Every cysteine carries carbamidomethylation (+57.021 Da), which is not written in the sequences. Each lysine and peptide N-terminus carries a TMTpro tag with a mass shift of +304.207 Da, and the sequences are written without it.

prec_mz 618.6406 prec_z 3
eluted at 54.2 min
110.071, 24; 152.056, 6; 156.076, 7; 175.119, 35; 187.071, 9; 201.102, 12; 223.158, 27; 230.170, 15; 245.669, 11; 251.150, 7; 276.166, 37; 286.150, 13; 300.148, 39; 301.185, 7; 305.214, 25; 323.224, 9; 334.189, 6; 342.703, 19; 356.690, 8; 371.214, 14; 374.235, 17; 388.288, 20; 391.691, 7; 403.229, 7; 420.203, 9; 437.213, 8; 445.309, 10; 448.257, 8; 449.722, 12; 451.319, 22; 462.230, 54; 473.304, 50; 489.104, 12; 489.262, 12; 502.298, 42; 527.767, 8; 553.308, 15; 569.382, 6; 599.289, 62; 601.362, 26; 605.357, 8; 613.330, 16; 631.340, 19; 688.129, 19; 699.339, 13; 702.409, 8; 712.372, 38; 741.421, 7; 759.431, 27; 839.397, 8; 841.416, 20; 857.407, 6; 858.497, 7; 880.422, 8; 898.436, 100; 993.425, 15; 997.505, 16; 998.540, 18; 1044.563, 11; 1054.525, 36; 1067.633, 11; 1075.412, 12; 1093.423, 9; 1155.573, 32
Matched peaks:
m/z 110.07: Imm-H
m/z 175.12: y1
m/z 187.07: internal-GE
m/z 251.15: internal-LH
m/z 276.17: y2
m/z 300.15: y5^2
m/z 305.21: intact tag
m/z 356.69: y6^2
m/z 437.21: internal-GELH
m/z 449.72: y8^2
m/z 462.23: y4
m/z 473.30: b2-H3PO4
m/z 527.77: y10^2
m/z 599.29: y5
m/z 601.36: b3-H3PO4
m/z 699.34: b3
m/z 702.41: b4-H3PO4
m/z 712.37: y6
m/z 759.43: b5-H3PO4
m/z 839.40: b5-H2O
m/z 841.42: y7
m/z 857.41: b5
m/z 858.50: b6-H3PO4
m/z 880.42: y8-H2O
m/z 898.44: y8
m/z 997.51: y9
m/z 1044.56: b8-H3PO4
m/z 1054.53: y10
m/z 1155.57: y11
Ranked matches: {"S(ph)VQTGVGELHGETR": "99%"}
Mods: phosphorylation on S1
Molecular formula: C68[13C]7H126N21[15N]2O29P
Bond coverage: 10 of 13
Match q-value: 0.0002
Organism: Mus musculus
Neutral mass: 1852.900 Da
Residues the ladder does not order: S1-Q3, G11-E12

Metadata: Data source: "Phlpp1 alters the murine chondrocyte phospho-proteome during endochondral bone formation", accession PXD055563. The sample was taken from Mus musculus. Experimental condition: material: chondrocytes; extract: phosphopeptide enriched (Fe-NTA); fraction: 08. The digest was prepared with trypsin. Data were collected on Orbitrap Fusion Lumos.